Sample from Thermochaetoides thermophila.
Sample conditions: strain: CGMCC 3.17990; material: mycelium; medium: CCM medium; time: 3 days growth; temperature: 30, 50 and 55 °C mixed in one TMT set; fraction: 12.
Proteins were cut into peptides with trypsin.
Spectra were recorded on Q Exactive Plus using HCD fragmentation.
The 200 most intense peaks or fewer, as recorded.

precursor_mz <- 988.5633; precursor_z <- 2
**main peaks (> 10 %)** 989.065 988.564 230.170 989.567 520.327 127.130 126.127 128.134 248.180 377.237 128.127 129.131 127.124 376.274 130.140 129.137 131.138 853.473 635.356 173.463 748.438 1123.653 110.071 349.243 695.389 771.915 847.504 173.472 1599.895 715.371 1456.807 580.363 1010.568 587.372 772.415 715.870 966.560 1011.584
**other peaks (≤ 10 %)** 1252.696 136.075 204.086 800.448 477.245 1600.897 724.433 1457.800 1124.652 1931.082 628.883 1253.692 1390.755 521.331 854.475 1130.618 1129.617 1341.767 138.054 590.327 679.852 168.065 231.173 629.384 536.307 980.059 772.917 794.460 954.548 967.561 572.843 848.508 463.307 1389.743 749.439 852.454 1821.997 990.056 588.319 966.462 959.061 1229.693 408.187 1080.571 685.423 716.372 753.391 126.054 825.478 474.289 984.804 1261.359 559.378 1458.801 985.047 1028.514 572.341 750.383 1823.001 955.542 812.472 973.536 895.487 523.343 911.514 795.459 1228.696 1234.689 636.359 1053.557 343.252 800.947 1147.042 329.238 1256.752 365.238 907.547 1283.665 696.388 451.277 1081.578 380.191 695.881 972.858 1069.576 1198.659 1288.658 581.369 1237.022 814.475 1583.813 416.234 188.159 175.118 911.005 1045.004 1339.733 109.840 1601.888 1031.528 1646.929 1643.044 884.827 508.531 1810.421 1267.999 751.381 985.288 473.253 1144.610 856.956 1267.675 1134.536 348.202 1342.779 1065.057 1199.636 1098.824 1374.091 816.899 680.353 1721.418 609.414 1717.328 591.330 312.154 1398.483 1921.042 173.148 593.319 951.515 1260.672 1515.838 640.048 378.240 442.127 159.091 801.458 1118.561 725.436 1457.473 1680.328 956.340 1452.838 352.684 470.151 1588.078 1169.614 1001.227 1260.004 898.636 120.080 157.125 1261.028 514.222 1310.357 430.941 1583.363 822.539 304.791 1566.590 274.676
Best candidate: [+229.1629]-FPLHELYVIDGSK[+229.1629] (prob. 99%)
Modifications: a TMT 6/10/11-plex tag on the N-terminus and a TMT 6/10/11-plex tag on K13
Theoretical neutral mass: 1975.1184 Da
Error: -3.2 ppm
Matched intensity: 65%
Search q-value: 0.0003
Species: Chaetomium thermophilum
Identified fragments: [(989.07, "prec++ isotope"), (988.56, "prec++"), (230.17, "tag ion"), (989.57, "prec++ 2nd isotope"), (520.33, "y3"), (127.13, "reporter"), (126.13, "reporter"), (128.13, "reporter"), (377.24, "b1"), (128.13, "reporter"), (129.13, "reporter"), (127.12, "reporter"), (376.27, "y1"), (130.14, "reporter"), (129.14, "reporter"), (131.14, "reporter"), (853.47, "b5"), (635.36, "y4"), (748.44, "y5"), (1123.65, "y8"), (110.07, "imm. H"), (349.24, "a1"), (695.39, "y10++"), (847.50, "y6"), (1599.90, "y12"), (1456.81, "b10"), (1010.57, "y7"), (587.37, "b3"), (966.56, "b6"), (1252.70, "y9"), (136.08, "imm. Y"), (800.45, "y12++"), (477.25, "int. PLHE"), (1600.90, "y12 isotope"), (724.43, "b4"), (1457.80, "b10 isotope"), (1124.65, "y8 isotope"), (1253.69, "y9 isotope"), (1390.76, "y10 isotope"), (521.33, "y3 isotope"), (854.48, "b5 isotope"), (1130.62, "b7 isotope"), (1129.62, "b7"), (1341.77, "b9"), (590.33, "int. PLHEL"), (231.17, "tag ion isotope"), (980.06, "prec-NH3++"), (967.56, "b6 isotope"), (848.51, "y6 isotope"), (463.31, "y2"), (1389.74, "y10"), (749.44, "y5 isotope"), (1229.69, "b8 isotope"), (753.39, "int. PLHELY"), (825.48, "a5"), (474.29, "b2"), (559.38, "a3"), (1458.80, "b10 2nd isotope"), (1228.70, "b8"), (1234.69, "y9-H2O"), (636.36, "y4 isotope"), (800.95, "y12++ isotope"), (380.19, "int. LHE"), (1601.89, "y12 2nd isotope"), (348.20, "int. PLH"), (1342.78, "b9 isotope"), (591.33, "int. PLHEL isotope"), (378.24, "b1 isotope"), (725.44, "b4 isotope"), (120.08, "imm. F")]